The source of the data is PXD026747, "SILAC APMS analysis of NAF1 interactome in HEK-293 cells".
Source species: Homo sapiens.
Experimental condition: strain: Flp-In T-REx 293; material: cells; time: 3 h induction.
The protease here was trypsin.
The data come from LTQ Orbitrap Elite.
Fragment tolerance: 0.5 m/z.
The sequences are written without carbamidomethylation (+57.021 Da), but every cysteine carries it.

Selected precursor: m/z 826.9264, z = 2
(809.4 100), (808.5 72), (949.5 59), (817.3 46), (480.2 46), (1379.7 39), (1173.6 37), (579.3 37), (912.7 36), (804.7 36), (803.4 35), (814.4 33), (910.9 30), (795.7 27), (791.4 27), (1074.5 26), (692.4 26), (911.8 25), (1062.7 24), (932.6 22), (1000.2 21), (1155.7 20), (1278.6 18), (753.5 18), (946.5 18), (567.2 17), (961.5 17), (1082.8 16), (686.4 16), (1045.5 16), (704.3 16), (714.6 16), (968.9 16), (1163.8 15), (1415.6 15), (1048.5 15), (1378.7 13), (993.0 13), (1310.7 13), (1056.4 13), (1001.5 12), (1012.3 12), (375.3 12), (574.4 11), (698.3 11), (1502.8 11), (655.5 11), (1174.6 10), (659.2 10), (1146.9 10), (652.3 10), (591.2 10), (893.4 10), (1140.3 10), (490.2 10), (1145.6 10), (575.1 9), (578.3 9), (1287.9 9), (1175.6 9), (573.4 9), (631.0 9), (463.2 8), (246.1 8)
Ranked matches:
1. CITDTLQELVNQSK[+4.0251]: firm, 99%
Modifications: a SILAC label on K14
Chemical formula: C68H113[2H]4N19O26S
Explained intensity: 38%
Backbone bonds with an ion: 10 of 13
Species: Homo sapiens
Neutral mass: 1651.838 Da
Peak assignments: 246.1 = a2, 375.3 = b3, 463.2 = y4-NH3, 480.2 = y4, 490.2 = b4, 579.3 = y5, 591.2 = b5, 686.4 = b6-H2O, 692.4 = y6, 704.3 = b6, 814.4 = b7-H2O, 949.5 = y8, 961.5 = b8, 1056.4 = b9-H2O, 1062.7 = y9, 1074.5 = b9, 1145.6 = y10-H2O or a10, 1163.8 = y10, 1173.6 = b10, 1174.6 = b10 M+1, 1278.6 = y11, 1379.7 = y12, 1415.6 = b12, 1502.8 = b13